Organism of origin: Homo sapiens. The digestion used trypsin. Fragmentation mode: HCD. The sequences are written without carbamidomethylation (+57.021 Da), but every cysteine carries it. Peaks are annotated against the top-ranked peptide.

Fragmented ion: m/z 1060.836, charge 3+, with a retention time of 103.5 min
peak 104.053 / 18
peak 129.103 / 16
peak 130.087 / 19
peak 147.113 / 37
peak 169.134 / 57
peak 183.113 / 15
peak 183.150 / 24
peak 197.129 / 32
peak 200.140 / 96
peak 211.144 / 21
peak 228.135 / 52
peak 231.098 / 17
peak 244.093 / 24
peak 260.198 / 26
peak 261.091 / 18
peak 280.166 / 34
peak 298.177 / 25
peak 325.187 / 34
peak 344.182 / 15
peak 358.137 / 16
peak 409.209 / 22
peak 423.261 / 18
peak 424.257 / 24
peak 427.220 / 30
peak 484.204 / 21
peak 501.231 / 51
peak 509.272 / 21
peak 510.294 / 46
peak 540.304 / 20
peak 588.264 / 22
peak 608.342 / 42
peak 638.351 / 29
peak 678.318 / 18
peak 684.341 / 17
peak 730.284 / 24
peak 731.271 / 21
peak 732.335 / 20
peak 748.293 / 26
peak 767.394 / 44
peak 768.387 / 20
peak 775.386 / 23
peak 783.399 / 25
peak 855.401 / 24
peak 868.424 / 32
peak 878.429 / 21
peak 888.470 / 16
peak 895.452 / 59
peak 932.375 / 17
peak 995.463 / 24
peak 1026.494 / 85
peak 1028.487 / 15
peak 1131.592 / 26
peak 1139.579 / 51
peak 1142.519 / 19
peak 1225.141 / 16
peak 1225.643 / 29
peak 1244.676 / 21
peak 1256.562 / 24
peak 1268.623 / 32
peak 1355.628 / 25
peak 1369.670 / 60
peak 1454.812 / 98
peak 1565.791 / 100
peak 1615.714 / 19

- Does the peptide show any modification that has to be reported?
  No, there is none to report.

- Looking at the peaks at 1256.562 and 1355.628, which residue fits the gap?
  Here the gap is 99.066, a match for valine (V) with its residue mass of 99.068.

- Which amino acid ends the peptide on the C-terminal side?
  Lysine (K)

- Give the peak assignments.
  147.113 = y1+ +K; 260.198 = y2+ +L; 423.261 = y3+ +Y; 510.294 = y4+ +S; 638.351 = y5+ +Q; 767.394 = y6+ +E; 895.452 = y7+ +Q; 1026.494 = y8+ +M; 1139.579 = y9+ +L; 1268.623 = y10+ +E; 1369.670 = y11+ +T; 1565.791 = y13+ +PV; 783.399 = y13++; 501.231 = b5+; 588.264 = b6+ +S; 748.293 = b7+ +C; 932.375 = b9+ +PS; 1142.519 = b11+ +PL; 1256.562 = b12+ +N; 1355.628 = b13+ +V; 1615.714 = b15+ +ME; 129.103 = y1-H2O+; 130.087 = y1-NH3+; 878.429 = y7-NH3+; 484.204 = b5-NH3+; 730.284 = b7-H2O+; 731.271 = b7-NH3+; 169.134 = PV-CO internal; 183.150 = PL-CO internal; 197.129 = PV internal; 200.140 = NL-CO internal; 211.144 = PL internal; 228.135 = NL internal; 231.098 = TE internal; 261.091 = ME internal; 280.166 = SPL-H2O internal; 298.177 = SPL internal; 325.187 = PLN internal; 344.182 = TEL internal; 424.257 = PLNV internal; 427.220 = EPVT internal; 509.272 = PSPLN internal; 540.304 = PVTEL internal; 608.342 = PSPLNV internal; 684.341 = PLNVME internal; 104.053 = immonium M

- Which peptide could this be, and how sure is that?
  SADNLSCPSPLNVMEPVTELMQEQSYLK, 0.99

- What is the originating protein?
  Protein ITPRID2 (ITPRID2, P28290), residues 1055 to 1082.